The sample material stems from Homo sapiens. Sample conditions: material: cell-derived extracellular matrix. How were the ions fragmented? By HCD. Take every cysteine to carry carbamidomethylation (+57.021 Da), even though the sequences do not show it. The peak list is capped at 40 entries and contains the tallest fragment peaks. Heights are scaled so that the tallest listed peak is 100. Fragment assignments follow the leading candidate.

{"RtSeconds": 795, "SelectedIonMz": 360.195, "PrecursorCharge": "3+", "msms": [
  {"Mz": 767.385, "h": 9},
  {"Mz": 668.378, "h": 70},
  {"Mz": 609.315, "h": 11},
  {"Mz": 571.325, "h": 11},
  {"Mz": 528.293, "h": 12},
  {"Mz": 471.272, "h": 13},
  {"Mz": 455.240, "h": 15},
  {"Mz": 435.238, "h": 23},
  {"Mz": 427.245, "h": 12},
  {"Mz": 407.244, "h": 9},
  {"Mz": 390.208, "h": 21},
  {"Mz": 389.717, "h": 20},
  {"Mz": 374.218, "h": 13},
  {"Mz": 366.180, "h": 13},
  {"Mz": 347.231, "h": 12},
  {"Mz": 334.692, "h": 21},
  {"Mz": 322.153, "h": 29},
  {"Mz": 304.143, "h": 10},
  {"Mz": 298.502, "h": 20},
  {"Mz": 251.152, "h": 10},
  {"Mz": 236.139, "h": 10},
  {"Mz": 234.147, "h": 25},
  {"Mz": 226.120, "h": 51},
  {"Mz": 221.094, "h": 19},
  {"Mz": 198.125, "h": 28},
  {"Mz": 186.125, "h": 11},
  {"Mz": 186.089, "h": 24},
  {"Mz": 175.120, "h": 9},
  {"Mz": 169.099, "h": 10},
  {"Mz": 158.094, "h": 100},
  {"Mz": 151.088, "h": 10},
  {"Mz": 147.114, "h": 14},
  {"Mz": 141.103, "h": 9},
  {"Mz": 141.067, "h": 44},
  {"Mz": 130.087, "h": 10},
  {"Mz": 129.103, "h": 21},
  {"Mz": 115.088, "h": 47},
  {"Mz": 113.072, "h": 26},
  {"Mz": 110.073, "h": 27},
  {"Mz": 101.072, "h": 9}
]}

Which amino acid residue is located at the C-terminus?
Lysine (K).

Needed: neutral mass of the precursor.
(m/z − 1.00728) × 3 = 1077.563 Da.

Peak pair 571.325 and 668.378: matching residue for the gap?
The spacing comes out at 97.053. That corresponds to proline (P), residue mass 97.053.

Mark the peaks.
ion	m/z
a2	158.094
y6	668.378
internal PQ	226.120
internal PSH	322.153
internal PQ-CO	198.125
immonium H	110.073
y2	234.147
b2	186.089
internal PSHI	435.238
y6^2	334.692
y7-NH3^2	390.208
y1-H2O	129.103
y8^3	298.502
y7-H2O^2	389.717
y1	147.114
y3	347.231
y5	571.325
y1-NH3	130.087
internal PSH-H2O	304.143
internal HI	251.152
internal AP	169.099
immonium Q	101.072
internal AP-CO	141.103

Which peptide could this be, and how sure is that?
NAPQPSHISK (high, 99%)